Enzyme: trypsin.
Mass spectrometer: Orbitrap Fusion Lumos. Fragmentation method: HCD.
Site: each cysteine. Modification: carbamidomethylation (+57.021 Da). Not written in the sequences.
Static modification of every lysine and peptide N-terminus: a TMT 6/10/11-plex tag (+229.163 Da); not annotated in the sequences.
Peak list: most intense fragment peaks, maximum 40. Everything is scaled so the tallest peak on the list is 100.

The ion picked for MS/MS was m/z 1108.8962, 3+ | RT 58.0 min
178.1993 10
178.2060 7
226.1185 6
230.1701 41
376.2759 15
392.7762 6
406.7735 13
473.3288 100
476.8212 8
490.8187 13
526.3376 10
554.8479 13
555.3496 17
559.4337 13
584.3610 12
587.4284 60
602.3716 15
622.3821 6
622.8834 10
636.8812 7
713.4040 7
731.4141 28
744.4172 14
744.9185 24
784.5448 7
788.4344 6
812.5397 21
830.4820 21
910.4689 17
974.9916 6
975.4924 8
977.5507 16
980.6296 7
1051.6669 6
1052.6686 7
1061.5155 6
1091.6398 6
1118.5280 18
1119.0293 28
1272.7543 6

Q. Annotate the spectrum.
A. {"376.28": "y1", "473.33": "y2", "602.37": "y3", "731.41": "y4", "830.48": "y5", "977.55": "y6", "587.43": "b1", "812.54": "b3", "406.77": "b3++", "980.63": "b5", "490.82": "b5++", "1051.67": "b6", "526.34": "b6++", "554.85": "b7++", "744.42": "b10++", "584.36": "y3-H2O", "713.40": "y4-H2O", "559.43": "a1", "784.54": "a3", "226.12": "int. PQ", "230.17": "cleaved tag", "555.35": "b7++ M+1", "744.92": "b10++ M+1", "1052.67": "b6 M+1"}

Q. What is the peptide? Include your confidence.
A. KPQPAAGYTDSEDEGDDLFVEEPK
ID confidence: 0.99
Other possibilities: n/a

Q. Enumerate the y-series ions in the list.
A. y1, y2, y3, y4, y5 and y6.

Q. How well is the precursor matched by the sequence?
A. theoretical_mz=1108.8957; error=+0.4 ppm.